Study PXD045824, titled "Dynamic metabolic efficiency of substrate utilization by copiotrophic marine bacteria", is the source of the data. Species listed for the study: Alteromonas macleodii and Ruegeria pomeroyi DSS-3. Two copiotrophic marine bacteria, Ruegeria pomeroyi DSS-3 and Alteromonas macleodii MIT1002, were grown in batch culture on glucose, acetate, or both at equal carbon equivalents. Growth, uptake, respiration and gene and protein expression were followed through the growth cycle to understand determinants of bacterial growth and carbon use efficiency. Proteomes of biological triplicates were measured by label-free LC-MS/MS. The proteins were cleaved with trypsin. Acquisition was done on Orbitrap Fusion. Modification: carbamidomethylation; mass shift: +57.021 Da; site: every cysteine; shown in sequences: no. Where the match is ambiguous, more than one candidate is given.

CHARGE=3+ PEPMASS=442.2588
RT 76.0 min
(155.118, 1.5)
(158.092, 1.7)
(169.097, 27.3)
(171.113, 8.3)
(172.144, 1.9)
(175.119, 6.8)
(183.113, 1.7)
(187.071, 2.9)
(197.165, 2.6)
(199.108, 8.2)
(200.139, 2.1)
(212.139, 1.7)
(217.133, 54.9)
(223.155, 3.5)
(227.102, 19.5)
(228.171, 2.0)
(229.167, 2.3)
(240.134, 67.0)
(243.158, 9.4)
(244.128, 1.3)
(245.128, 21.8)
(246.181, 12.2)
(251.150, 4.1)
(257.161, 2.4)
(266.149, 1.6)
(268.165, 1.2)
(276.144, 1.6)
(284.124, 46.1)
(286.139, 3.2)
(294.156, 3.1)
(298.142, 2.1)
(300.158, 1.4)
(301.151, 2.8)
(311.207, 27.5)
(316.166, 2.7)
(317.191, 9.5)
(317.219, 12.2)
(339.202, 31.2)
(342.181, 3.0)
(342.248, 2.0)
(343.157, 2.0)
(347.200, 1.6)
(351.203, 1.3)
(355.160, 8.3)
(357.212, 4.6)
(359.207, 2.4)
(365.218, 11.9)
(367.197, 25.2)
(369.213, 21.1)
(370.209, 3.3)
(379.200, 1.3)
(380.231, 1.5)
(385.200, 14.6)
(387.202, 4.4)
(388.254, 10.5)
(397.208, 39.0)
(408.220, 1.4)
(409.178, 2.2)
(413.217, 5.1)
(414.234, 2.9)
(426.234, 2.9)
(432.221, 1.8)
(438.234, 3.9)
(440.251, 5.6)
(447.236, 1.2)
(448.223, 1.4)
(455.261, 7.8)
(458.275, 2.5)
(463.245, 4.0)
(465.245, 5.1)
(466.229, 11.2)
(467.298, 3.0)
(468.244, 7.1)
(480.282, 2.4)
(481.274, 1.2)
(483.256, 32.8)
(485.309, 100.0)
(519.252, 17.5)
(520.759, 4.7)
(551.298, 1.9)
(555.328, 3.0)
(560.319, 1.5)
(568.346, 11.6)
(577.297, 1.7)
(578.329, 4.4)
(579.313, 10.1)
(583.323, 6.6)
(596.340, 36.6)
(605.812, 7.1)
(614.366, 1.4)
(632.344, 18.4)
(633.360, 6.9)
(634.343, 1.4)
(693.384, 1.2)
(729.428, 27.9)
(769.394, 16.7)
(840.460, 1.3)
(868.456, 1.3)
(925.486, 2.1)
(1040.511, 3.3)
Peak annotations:
246.181,y(2) +VK
317.219,y(3) +A
388.254,y(4) +A
485.309,y(5) +P
243.158,y(5)^2
729.428,y(7) +PF
365.218,y(7)^2
200.139,b(2) +KA
426.234,b(4) +PE
483.256,b(5) +G
596.340,b(6) +L
347.200,b(7)^2 +P
840.460,b(8) +F
228.171,y(2)-H2O
183.113,b(2)-NH3
408.220,b(4)-H2O
465.245,b(5)-H2O
466.229,b(5)-NH3
578.329,b(6)-H2O
579.313,b(6)-NH3
172.144,a(2)
455.261,a(5)
568.346,a(6)
240.134,int. PAA
268.165,int. GLP
284.124,int. PEG
298.142,int. APE
316.166,int. FPA
339.202,int. PAAV
342.181,int. PFP
355.160,int. APEG
387.202,int. FPAA
397.208,int. PEGL
413.217,int. PFPA
583.323,int. PFPAAV
Proposed peptide: KAPEGLPFPAAVK
Match confidence: 0.99
Modified residues: none
Monoisotopic mass: 1323.7551 Da
Bond coverage: 9 of 12
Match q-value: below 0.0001
Protein's organism: Ruegeria pomeroyi
Observed mass: 1323.755 Da
Order not fixed by the main ion series: K1-A2, P3-E4, V12-K13